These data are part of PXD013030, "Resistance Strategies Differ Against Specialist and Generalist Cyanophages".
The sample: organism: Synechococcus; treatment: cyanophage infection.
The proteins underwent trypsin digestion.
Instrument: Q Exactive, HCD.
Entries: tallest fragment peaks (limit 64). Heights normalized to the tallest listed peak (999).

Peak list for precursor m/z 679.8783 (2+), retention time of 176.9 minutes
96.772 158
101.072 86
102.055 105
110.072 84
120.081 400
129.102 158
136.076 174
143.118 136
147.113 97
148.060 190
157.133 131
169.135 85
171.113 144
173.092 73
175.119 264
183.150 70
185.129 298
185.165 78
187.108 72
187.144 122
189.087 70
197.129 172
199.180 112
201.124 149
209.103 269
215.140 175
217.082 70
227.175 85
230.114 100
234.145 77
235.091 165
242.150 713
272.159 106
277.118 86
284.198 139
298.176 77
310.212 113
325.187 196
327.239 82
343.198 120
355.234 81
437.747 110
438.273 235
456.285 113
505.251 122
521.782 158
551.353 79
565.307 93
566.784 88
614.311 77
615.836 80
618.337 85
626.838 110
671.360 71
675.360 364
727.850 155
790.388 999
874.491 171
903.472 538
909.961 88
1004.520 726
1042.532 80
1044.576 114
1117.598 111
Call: GALLTIN(deam)GIAAGMR
Confidence: toss-up, 50%
Could also be: GALLTLN(deam)GIAAGMR - toss-up, 50%
The sequence fits with Ile and with Leu.
Fragment ions, assuming the first:
96.772 158 none
101.072 86 a2
102.055 105 none
110.072 84 none
120.081 400 none
129.102 158 none
136.076 174 none
143.118 136 internal GI-28
147.113 97 none
148.060 190 none
157.133 131 internal AL-28
169.135 85 none
171.113 144 internal GI
173.092 73 none
175.119 264 y1
183.150 70 none
185.129 298 internal AL
185.165 78 none
187.108 72 none
187.144 122 internal LT-28
189.087 70 none
197.129 172 internal LT-18
199.180 112 internal LL-28
201.124 149 none
209.103 269 none
215.140 175 internal LT
217.082 70 none
227.175 85 internal LL
230.114 100 none
234.145 77 none
235.091 165 none
242.150 713 b3
272.159 106 none
277.118 86 none
284.198 139 none
298.176 77 none
310.212 113 none
325.187 196 none
327.239 82 a4
343.198 120 none
355.234 81 b4
437.747 110 none
438.273 235 b5-18
456.285 113 b5
505.251 122 y5
521.782 158 none
551.353 79 b6-18
565.307 93 none
566.784 88 none
614.311 77 none
615.836 80 none
618.337 85 y6
626.838 110 none
671.360 71 prec-17^2
675.360 364 y7
727.850 155 none
790.388 999 y8
874.491 171 none
903.472 538 y9
909.961 88 none
1004.520 726 y10
1042.532 80 none
1044.576 114 none
1117.598 111 y11